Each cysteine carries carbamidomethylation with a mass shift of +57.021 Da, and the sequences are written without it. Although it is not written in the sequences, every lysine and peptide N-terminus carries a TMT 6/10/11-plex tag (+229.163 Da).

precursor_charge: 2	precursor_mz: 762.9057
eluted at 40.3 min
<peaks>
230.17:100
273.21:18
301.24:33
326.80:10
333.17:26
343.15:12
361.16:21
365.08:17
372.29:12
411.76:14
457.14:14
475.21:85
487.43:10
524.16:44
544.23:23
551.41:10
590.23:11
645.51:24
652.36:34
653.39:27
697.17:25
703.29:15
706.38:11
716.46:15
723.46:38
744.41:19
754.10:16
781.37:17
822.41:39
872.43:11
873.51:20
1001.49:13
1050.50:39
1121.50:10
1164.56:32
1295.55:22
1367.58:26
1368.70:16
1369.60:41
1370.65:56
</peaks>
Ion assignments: 333.17 -> a1, 343.15 -> y6-H2O++, 361.16 -> b1, 457.14 -> y4-H2O, 475.21 -> y4, 524.16 -> b2, 590.23 -> y5, 652.36 -> b3, 703.29 -> y6, 706.38 -> b4-NH3, 723.46 -> b4, 754.10 -> precursor-H2O++, 822.41 -> b5, 873.51 -> y8, 1001.49 -> y9, 1050.50 -> b7, 1121.50 -> b8, 1164.56 -> y10
Call: MYQAVLDATQR - confident, 99%
Formula: C63[13C]4H110N17[15N]O20S | Calculated mass: 1523.7969 Da | Backbone bonds with an ion: 8 of 10 | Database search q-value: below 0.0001 | Source protein: Unconventional myosin-Ia (Myo1a, O88329) | Protein positions: 983-993 | Protein's organism: Mus musculus | Precursor neutral mass: 1523.797 Da

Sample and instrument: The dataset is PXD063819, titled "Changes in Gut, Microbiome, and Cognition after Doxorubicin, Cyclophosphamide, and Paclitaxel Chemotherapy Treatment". The sample was obtained from Mus musculus. Protein reduced, alkylated, chloroform/methanol extracted, trypsin digested, TMT 10-plex labelled and pooled; high-pH reversed-phase fractionation into 18 super-fractions; nanoLC C18 on Orbitrap Eclipse with SPS-MS3 reporter quantification. Proteolysis: trypsin. Run on Orbitrap Eclipse. Expect fragment mass errors of up to 0.5 m/z.